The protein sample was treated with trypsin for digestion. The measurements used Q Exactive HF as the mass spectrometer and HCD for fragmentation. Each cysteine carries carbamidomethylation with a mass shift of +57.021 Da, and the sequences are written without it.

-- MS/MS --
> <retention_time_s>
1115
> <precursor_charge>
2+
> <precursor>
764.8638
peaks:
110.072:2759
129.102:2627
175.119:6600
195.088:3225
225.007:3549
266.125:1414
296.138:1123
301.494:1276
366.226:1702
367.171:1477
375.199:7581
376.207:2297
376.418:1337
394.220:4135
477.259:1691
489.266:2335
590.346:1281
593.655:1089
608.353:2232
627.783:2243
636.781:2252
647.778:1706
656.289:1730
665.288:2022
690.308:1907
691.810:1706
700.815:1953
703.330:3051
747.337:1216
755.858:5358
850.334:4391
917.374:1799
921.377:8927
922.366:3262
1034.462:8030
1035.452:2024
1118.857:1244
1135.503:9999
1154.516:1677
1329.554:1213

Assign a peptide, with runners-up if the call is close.
  KAGHTLACAEDAER [0.99]

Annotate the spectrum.
- 110.072: Imm-H
- 175.119: y1
- 195.088: int. GH
- 266.125: int. AGH
- 366.226: a4
- 367.171: int. AGHT
- 375.199: y3
- 376.207: b4-H2O
- 394.220: b4
- 477.259: b5-H2O
- 590.346: b6-H2O
- 608.353: b6
- 627.783: y11-H2O^2
- 636.781: y11^2
- 656.289: y12-H2O^2
- 665.288: y12^2
- 690.308: y6
- 691.810: y13-H2O^2
- 700.815: y13^2
- 755.858: precursor-H2O^2
- 850.334: y7
- 921.377: y8
- 1034.462: y9
- 1135.503: y10
- 1154.516: b11

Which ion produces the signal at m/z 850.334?
The peak at m/z 850.334 comes from y7, that is, the last 7 residues (CAEDAER), charge 1+.

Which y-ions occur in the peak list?
y1, y3, y6, y7, y8, y9, y10, y11, y12 and y13.

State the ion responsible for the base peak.
m/z 1135.503 is due to y10, that is, the last 10 residues (TLACAEDAER), charge 1+.

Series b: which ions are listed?
b4, b6 and b11.